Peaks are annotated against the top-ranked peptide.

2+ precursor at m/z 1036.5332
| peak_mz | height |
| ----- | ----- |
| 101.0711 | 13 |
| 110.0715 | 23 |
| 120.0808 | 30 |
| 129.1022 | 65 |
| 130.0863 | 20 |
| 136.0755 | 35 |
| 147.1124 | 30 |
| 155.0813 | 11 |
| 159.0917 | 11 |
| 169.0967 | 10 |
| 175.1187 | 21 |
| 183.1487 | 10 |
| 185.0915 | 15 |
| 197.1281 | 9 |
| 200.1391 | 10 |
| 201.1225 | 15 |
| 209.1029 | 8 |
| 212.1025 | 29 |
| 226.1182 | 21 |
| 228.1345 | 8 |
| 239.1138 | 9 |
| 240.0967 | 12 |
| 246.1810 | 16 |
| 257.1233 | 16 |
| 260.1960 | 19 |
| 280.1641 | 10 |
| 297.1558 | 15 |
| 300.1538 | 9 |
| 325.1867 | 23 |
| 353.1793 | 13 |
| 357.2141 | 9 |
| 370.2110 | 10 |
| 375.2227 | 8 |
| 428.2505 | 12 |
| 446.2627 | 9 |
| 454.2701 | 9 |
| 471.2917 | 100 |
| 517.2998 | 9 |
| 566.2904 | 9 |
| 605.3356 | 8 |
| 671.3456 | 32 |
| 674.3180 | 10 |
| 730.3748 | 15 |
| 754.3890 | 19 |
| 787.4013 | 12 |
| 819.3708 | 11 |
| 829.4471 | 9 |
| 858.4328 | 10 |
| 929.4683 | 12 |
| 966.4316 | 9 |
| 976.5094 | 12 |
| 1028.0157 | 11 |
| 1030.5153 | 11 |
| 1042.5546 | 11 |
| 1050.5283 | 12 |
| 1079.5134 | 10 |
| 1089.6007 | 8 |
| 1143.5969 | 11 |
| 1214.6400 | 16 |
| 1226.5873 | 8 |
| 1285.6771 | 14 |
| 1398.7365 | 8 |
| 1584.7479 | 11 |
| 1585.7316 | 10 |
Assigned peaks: 101.0711 [immonium Q] | 129.1022 [y1-H2O] | 130.0863 [y1-NH3] | 147.1124 [y1] | 200.1391 [b2] | 246.1810 [y2] | 300.1538 [int. AID] | 357.2141 [y3-H2O] | 375.2227 [y3] | 428.2505 [b4] | 446.2627 [y4] | 517.2998 [y5] | 674.3180 [b6] | 787.4013 [b7] | 858.4328 [b8] | 929.4683 [b9] | 1028.0157 [parent-NH3^2] | 1030.5153 [y9] | 1042.5546 [b10] | 1143.5969 [y10] | 1214.6400 [y11] | 1285.6771 [y12]
Assignment: KAIDDMLAALQEQQAAEVK
Estimated confidence: almost certain, 99%
Not ruled out: none close
Mods: none
Molecular formula: C88H150N24O31S
Calculated monoisotopic mass: 2071.0620 Da
Matched intensity: 32%
Backbone bonds with an ion: 12 of 18
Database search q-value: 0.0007
Neutral mass: 2071.052 Da
Stretches of unproven order: K1-A2, I3-D4, D5-M6, Q11-Q14

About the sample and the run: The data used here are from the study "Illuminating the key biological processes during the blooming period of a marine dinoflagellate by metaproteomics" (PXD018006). Taxon: Prorocentrum donghaiense. Experimental condition: material: cells (field phytoplankton); setting: coastal sea, dinoflagellate bloom area; extract: tryptic peptides, high-pH reversed-phase fraction. Cleavage enzyme: trypsin. Instrument used: Q Exactive HF. Fragmentation used: HCD.